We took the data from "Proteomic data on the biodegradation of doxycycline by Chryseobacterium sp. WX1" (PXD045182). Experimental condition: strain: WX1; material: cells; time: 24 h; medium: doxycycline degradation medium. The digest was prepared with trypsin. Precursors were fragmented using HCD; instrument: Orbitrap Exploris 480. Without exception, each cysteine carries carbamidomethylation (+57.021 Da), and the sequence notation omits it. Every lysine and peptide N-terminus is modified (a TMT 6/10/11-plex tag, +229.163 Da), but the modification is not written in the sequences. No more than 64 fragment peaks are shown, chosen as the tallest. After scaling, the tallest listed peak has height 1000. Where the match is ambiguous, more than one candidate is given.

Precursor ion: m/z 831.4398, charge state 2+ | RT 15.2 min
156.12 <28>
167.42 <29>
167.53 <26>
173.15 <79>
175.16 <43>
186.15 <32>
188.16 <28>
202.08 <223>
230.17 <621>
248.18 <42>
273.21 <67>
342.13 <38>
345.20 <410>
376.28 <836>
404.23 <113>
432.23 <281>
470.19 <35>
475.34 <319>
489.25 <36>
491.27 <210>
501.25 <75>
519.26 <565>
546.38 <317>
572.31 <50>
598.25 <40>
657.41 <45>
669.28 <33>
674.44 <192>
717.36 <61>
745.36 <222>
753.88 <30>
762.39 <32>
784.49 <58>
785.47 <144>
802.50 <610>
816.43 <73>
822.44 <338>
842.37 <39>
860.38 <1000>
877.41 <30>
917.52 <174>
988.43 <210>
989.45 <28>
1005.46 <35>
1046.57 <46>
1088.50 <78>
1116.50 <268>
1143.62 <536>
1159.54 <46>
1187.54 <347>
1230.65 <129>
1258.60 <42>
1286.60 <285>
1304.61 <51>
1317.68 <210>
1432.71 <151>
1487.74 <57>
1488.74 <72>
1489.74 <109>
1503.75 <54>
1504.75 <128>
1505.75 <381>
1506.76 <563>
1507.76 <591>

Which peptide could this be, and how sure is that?
1. N[Deamidated]SSPEDQQAVK (99%)

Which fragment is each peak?
230.17 → whole tag
342.13 → int(PED)
345.20 → b1
376.28 → y1
404.23 → a2
432.23 → b2
470.19 → int(PEDQ)
475.34 → y2
491.27 → a3
501.25 → b3-H2O
519.26 → b3
546.38 → y3
572.31 → y8++
598.25 → int(PEDQQ)
657.41 → y4-NH3
669.28 → int(PEDQQA)
674.44 → y4
717.36 → a5
745.36 → b5
785.47 → y5-NH3
802.50 → y5
822.44 → p-H2O++
842.37 → b6-H2O
860.38 → b6
917.52 → y6
988.43 → b7
1046.57 → y7
1088.50 → a8
1116.50 → b8
1143.62 → y8
1159.54 → a9
1187.54 → b9
1230.65 → y9
1258.60 → a10
1286.60 → b10
1317.68 → y10